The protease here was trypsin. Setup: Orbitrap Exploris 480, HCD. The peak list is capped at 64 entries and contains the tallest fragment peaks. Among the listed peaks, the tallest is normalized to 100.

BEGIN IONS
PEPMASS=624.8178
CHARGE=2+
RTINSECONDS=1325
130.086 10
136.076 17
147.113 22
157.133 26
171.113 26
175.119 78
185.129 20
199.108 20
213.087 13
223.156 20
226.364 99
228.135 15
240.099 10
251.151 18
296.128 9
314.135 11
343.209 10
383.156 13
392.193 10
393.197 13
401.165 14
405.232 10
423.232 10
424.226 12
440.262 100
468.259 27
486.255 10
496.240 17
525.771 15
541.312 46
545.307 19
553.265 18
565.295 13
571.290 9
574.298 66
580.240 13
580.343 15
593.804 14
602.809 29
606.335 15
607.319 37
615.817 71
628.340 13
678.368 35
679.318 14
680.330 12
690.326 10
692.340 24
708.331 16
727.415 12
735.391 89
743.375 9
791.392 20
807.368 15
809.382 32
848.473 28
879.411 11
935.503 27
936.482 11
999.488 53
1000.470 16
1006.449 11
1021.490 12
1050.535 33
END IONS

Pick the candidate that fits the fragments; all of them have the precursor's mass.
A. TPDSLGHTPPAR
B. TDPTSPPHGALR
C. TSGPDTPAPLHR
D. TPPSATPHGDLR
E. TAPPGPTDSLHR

A, that is, TPDSLGHTPPAR.

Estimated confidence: 0.99
Peak identities:
ion	m/z
a2	171.113
y1	175.119
b2	199.108
internal-PD	213.087
b3-H2O	296.128
b3	314.135
y3	343.209
b4-H2O	383.156
b4	401.165
y4-NH3	423.232
y4	440.262
y9++	468.259
b5-H2O	496.240
y10++	525.771
y5	541.312
b6-H2O	553.265
y11-H2O++	565.295
y11++	574.298
precursor-H2O++	615.817
y6	678.368
b7-H2O	690.326
b7	708.331
y7	735.391
b8	809.382
y8	848.473
y9	935.503
y10	1050.535